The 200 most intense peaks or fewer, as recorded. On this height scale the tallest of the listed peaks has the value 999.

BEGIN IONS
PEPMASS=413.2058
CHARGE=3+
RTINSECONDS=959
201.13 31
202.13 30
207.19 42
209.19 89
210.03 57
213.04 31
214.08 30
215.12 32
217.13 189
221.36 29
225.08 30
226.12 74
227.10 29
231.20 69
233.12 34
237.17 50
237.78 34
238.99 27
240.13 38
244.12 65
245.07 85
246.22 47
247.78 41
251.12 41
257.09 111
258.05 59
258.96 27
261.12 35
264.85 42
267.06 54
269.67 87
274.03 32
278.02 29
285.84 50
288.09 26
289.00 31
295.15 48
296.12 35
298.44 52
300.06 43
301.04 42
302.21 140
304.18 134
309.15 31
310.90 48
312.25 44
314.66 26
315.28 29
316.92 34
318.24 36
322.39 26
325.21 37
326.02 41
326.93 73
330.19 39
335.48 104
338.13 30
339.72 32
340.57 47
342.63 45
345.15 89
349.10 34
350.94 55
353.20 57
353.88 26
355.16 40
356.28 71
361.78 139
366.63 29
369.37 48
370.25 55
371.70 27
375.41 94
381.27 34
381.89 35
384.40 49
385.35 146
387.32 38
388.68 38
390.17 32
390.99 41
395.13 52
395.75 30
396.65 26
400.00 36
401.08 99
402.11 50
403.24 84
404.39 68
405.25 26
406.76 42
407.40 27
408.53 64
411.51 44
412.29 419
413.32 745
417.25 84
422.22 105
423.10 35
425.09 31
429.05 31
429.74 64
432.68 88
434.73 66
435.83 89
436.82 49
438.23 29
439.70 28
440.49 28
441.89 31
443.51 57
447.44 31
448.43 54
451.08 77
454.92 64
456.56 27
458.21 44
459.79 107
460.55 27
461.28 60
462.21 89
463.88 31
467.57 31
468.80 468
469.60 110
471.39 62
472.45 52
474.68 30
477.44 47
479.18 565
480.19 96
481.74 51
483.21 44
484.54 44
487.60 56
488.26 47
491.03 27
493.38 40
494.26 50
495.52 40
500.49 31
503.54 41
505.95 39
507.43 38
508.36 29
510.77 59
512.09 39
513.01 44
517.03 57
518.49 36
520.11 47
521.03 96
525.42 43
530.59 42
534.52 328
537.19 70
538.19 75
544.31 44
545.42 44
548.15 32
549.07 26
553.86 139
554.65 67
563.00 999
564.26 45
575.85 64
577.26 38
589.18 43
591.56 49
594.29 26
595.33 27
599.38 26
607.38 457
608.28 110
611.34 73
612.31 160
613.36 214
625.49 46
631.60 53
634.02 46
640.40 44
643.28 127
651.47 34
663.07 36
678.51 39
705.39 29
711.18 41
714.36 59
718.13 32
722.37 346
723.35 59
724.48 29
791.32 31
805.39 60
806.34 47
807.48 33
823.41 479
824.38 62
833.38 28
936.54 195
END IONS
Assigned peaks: 422.22: y3+ +SC(+57.02)R | 479.18: y4+ +G | 607.38: y5+ +K | 304.18: y5++ | 722.37: y6+ +D | 361.78: y6++ | 823.41: y7+ +T | 936.54: y8+ +L | 468.80: y8++ | 534.52: y9++ +M | 563.00: y10++ +G | 302.21: b3+ +LGM | 462.21: y4-NH3+ | 403.24: y7-H2O++ | 459.79: y8-H2O++ | 553.86: y10-H2O++ | 613.36: b6-H2O+ | 423.10: y3+ iso1 | 480.19: y4+ iso1 | 608.28: y5+ iso1 | 723.35: y6+ iso1 | 824.38: y7+ iso1
Proposed sequence: LGMLTDKGSC(+57.02)R (confidence 0.99)
Theoretical neutral mass: 1236.5955 Da | Precursor mass error: +0.1 ppm | Matched intensity: 36% | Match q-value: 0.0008 | Species: Caenorhabditis elegans | Measured neutral mass: 1236.596 Da | Order not shown by the fragments: S9-R11

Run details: Derived from Caenorhabditis elegans. Conditions of this sample: strain: N2; genotype: wild type; material: whole worms; time: young adult; extract: amyloid enrichment (water-recovered, NaCl-precipitated insoluble fraction). Proteins were subjected to digestion with trypsin. Mass spectrometer: Orbitrap Fusion Lumos. Fragmentation method: HCD. Fragment tolerance: 0.5 m/z.